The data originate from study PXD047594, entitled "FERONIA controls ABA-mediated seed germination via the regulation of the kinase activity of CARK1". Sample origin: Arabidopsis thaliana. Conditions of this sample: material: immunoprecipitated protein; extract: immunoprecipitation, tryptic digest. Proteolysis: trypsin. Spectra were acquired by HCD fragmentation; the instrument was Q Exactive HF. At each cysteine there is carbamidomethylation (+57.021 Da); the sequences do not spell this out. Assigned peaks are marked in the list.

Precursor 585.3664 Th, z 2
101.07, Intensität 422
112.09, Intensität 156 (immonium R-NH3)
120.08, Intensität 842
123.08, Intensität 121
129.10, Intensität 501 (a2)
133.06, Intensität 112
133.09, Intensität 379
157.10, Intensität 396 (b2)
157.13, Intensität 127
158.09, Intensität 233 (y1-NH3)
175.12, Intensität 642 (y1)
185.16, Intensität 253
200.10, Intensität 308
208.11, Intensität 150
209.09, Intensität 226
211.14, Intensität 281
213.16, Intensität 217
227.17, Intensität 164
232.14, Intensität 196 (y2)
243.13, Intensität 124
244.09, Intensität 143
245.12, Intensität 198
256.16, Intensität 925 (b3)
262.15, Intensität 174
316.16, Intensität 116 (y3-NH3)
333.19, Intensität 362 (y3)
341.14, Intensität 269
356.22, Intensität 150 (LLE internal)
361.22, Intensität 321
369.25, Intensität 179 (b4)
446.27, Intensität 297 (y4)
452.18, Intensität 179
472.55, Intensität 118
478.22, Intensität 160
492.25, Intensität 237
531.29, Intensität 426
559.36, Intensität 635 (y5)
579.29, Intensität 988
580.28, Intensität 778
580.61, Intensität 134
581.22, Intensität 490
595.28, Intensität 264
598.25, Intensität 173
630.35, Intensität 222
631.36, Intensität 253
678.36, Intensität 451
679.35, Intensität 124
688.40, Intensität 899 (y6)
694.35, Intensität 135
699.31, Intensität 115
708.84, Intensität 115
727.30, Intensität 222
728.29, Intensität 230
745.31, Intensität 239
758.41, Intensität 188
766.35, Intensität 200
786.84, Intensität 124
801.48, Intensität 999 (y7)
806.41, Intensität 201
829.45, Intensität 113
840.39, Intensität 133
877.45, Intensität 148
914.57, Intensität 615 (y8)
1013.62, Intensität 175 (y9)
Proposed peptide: GVVLLELLTGR (toss-up); else GVVLLEILTGR (long shot); else GVVLLELITGR (long shot); else GVVLLEIITGR (long shot)